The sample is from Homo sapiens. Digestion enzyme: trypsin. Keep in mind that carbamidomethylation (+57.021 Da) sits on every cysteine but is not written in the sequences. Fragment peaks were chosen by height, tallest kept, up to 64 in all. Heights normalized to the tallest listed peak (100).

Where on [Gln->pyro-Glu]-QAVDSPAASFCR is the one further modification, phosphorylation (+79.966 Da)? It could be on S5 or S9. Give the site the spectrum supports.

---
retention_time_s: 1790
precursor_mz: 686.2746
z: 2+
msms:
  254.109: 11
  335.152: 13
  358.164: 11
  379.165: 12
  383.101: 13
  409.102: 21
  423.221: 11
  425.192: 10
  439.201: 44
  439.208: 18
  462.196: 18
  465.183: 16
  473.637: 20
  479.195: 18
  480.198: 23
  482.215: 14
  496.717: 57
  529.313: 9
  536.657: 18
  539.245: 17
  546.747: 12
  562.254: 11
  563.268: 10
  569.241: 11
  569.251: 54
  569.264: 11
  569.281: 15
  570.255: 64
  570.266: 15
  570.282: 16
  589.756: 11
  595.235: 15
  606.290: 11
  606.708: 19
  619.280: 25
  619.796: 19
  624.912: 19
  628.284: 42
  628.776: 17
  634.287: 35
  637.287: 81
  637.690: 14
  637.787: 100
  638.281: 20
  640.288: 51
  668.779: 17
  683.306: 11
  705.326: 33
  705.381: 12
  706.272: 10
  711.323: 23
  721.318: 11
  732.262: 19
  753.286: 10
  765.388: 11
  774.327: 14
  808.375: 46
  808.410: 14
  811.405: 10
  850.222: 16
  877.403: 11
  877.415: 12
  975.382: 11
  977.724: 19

y4 at 569.251, y5 at 640.288 and y7 at 808.375 can be matched with the modification on S5, but not with it on S9. With the modification at S5, the peptide reads [Gln->pyro-Glu]-QAVDS[Phospho]PAASFCR.

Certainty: 0.99
Fragment matches:
ion	m/z
parent-H3PO4^2+ isotope	637.79
parent-H3PO4^2+	637.29
y9-H3PO4^2+	496.72
y4	569.25
y5	640.29
y7	808.38
y8-H3PO4^2+	439.20
b7-H3PO4	634.29
b8-H3PO4	705.33
y6	711.32
b7	732.26
y8-H2O^2+	479.20
y3-NH3	465.18
y10^2+	595.24
y3	482.22
y2	335.15
b4-H2O	379.17
y8	975.38
y8-H3PO4	877.40